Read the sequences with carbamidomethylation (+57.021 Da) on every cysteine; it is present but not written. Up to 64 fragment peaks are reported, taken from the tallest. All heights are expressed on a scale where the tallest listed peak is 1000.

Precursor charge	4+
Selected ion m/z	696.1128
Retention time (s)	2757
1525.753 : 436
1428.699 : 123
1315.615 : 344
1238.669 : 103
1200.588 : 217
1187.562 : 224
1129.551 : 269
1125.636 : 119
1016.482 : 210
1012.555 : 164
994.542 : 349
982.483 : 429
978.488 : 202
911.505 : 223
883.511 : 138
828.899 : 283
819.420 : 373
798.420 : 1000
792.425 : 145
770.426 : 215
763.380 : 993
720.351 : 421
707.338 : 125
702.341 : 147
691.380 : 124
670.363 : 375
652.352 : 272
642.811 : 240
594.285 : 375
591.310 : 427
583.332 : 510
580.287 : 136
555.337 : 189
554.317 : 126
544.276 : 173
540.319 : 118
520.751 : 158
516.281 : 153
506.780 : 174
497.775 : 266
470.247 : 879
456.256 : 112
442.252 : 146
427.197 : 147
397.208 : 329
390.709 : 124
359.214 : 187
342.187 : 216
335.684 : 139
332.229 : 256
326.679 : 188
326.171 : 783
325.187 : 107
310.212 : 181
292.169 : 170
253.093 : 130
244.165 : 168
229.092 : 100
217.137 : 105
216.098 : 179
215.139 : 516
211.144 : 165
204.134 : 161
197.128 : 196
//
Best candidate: RANQLSQLTLMPLDAFYVEGSDKGK
Match confidence: secure, 99%
Chemical formula: C122H197N33O39S; Calculated mass: 2780.4167 Da; Backbone bonds with an ion: 19 of 24; Protein: Cytochrome c (VSAL_II0462, B6ER86); Neutral mass: 2780.422 Da; Stretches of unproven order: R1-N3, G20-D22, G24-K25
Ions assigned: 204.134 is y2; 332.229 is y3; 591.310 is y6; 720.351 is y7; 819.420 is y8; 982.483 is y9; 1129.551 is y10; 1200.588 is y11; 1315.615 is y12; 1428.699 is y13; 1525.753 is y14; 763.380 is y14++; 828.899 is y15++; 342.187 is b3; 470.247 is b4; 583.332 is b5; 292.169 is b5++; 670.363 is b6; 335.684 is b6++; 798.420 is b7; 911.505 is b8; 456.256 is b8++; 1012.555 is b9; 506.780 is b9++; 1125.636 is b10; 516.281 is y5-H2O; 702.341 is y7-H2O; 652.352 is b6-H2O; 326.679 is b6-H2O++; 390.709 is b7-H2O++; 994.542 is b9-H2O; 497.775 is b9-H2O++; 554.317 is b10-H2O++; 1238.669 is b11-H2O; 442.252 is a4; 555.337 is a5; 770.426 is a7; 883.511 is a8; 197.128 is int LT-H2O; 211.144 is int PL; 215.139 is int LT; 216.098 is int SQ; 326.171 is int PLD; 397.208 is int PLDA; 544.276 is int PLDAF; 707.338 is int PLDAFY
Probably co-isolated: DHFLLHYNFPPYCVGETGFVGSPK, 4+, precursor 696.08. Ions: 244.165 is y2; 253.093 is b2; 691.380 is y7; 792.425 is y8; 978.488 is y10; 1187.562 is b9

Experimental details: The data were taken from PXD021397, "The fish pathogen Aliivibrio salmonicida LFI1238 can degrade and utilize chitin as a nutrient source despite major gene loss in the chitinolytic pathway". Source organism: Aliivibrio salmonicida LFI1238. Experimental condition: strain: LFI1238; medium: minimal medium with 1% beta-chitin as sole carbon source; time: mid-exponential phase. Protease used: trypsin. Instrument: Q Exactive, HCD.